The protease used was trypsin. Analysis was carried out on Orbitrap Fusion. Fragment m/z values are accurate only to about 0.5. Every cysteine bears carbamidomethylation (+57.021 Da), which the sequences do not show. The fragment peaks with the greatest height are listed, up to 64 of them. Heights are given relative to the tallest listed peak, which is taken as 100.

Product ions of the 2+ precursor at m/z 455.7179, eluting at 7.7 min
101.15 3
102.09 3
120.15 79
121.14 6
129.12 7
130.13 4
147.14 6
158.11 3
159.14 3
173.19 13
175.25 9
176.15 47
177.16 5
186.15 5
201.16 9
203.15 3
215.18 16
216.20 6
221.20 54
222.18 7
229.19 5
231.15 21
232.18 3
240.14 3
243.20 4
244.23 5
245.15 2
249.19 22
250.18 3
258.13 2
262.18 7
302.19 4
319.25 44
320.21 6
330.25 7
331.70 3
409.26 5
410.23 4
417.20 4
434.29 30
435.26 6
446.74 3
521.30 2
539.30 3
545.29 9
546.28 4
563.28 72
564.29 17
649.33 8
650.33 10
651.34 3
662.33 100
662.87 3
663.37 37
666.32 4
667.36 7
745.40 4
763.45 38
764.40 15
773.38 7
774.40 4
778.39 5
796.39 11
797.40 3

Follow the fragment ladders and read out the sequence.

From precursor m/z 455.7179 and charge 2+, the neutral mass comes to 909.421 Da.

The y series goes from the C-terminus, and its starting value is water plus a proton (19.018):
y1 175.25: +156.23 = R
y2 262.18: +86.93 = S
y3 319.25: +57.07 = G
y4 434.29: +115.04 = D
y5 563.28: +128.99 = E
y6 662.33: +99.05 = V
y7 763.45: +101.12 = T
From the last y ion to the intact peptide (MH+): 146.98 = F

The b ladder begins at 1.007 (a proton) and is read from the N-terminus:
b2 249.19: +248.18 = maybe F + T, or M(+15.99) + T; order not shown
b? 649.33: +400.14 = residues left unassigned
Gap between the last b ion and the whole peptide (MH+, less water): 243.09 = maybe D + K/Q, or E + N, or G + W, or R + S; order not shown

The peptide FTVEDGSR is the match, with a theoretical mass of 909.419 Da.

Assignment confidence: confident
Peak assignments:
y(6) 662.33
y(5) 563.28
a(2) 221.20
y(3) 319.25
y(7) 763.45
y(4) 434.29
b(2) 249.19
b(2)-H2O 231.15
y(5) iso1 564.29
y(7) iso1 764.40
y(5)-H2O 545.29
y(1) 175.25
b(6) 649.33
b(3)-H2O 330.25
y(2) 262.18
y(4) iso1 435.26
y(2)-H2O 244.23
y(3)-NH3 302.19
y(7)-H2O 745.40
y(4)-NH3 417.20